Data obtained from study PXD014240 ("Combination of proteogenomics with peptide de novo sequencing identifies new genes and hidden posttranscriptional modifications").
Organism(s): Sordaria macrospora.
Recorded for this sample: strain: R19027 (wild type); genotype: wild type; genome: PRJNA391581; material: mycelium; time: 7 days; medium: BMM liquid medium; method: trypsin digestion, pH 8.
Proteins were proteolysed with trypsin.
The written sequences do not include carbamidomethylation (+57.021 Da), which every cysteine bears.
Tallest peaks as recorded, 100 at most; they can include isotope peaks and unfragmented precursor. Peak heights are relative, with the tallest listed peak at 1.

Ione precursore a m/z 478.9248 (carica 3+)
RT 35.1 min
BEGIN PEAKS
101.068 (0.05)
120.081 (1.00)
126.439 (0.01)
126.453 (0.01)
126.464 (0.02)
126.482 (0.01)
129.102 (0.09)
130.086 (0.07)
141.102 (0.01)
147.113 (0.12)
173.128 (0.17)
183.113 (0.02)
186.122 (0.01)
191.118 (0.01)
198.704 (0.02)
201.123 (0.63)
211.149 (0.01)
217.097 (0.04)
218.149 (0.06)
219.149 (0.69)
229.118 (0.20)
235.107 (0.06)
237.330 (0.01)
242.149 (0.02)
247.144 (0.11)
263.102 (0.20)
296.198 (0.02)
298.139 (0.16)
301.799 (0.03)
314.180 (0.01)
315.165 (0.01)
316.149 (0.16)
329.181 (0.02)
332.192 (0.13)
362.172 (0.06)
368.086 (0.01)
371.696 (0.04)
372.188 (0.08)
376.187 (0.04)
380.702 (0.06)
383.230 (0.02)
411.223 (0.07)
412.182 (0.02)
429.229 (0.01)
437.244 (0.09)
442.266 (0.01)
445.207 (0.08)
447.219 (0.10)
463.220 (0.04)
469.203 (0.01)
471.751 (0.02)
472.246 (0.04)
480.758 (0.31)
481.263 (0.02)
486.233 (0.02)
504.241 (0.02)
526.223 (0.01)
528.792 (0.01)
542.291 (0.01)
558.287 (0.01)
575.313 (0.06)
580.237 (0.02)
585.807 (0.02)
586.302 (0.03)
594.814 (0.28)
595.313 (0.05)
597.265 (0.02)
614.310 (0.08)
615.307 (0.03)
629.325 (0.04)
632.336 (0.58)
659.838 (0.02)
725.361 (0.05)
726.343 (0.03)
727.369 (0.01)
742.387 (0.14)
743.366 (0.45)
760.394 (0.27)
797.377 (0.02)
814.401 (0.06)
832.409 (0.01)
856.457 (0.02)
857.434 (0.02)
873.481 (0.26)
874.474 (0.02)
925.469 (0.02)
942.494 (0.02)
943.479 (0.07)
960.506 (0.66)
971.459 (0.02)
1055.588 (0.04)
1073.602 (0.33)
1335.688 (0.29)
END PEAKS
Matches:
  VFDISLQGKDNAK, probability 99%
Chemical formula: C63H103N17O21; Precursor error: +0.8 ppm; Explained intensity: 88%; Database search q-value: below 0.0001; Organism: Sordaria macrospora; Residues whose order the peaks leave open: none
Interpreted peaks: 120.081 = imm(F) | 129.102 = y1-H2O | 130.086 = y1-NH3 | 147.113 = y1 | 186.122 = int GK | 201.123 = y2-NH3 | 218.149 = y2 | 219.149 = a2 | 229.118 = int DI | 235.107 = int FD-CO | 242.149 = int LQ | 247.144 = b2 | 263.102 = int FD | 298.139 = int DIS-H2O | 314.180 = y3-H2O | 315.165 = y3-NH3 | 316.149 = int DIS | 329.181 = int SLQ | 332.192 = y3 | 362.172 = b3 | 371.696 = y7-H2O++ | 372.188 = y7-NH3++ | 376.187 = int FDI | 380.702 = y7++ | 437.244 = y8++ | 442.266 = int ISLQ | 447.219 = y4 | 463.220 = int FDIS | 471.751 = y9-H2O++ | 472.246 = y9-NH3++ | 480.758 = y9++ | 481.263 = y9++ 13C | 528.792 = y10-NH3++ | 558.287 = y5-NH3 | 575.313 = y5 | 585.807 = y11-H2O++ | 586.302 = y11-NH3++ | 594.814 = y11++ | 595.313 = y11++ 13C | 632.336 = y6 | 659.838 = y12-NH3++ | 742.387 = y7-H2O | 743.366 = y7-NH3 | 760.394 = y7 | 856.457 = y8-NH3 | 873.481 = y8 | 942.494 = y9-H2O | 943.479 = y9-NH3 | 960.506 = y9 | 1055.588 = y10-H2O | 1073.602 = y10 | 1335.688 = y12